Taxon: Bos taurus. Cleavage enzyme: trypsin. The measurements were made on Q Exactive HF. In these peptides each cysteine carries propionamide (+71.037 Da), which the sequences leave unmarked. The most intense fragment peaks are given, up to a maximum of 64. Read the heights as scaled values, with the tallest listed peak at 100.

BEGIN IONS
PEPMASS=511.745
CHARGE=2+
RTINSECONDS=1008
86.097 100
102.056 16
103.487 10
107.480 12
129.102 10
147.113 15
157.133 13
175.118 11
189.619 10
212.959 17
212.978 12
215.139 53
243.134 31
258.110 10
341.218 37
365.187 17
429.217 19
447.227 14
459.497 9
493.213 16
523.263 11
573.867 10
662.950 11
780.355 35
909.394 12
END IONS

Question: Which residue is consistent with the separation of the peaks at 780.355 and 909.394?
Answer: The spacing comes out at 129.039. That corresponds to glutamate (E), residue mass 129.043.

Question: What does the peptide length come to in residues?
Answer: It has 9 residues.

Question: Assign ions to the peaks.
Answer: y1 = 147.113 | y3 = 365.187 | y5 = 523.263 | y7 = 780.355 | y8 = 909.394 | b2 = 243.134 | y1-H2O = 129.102 | a2 = 215.139 | internal EQ = 258.110 | immonium L/I = 86.097 | immonium E = 102.056

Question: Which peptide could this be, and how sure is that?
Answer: LEEQASSMK
Estimated probability: 99%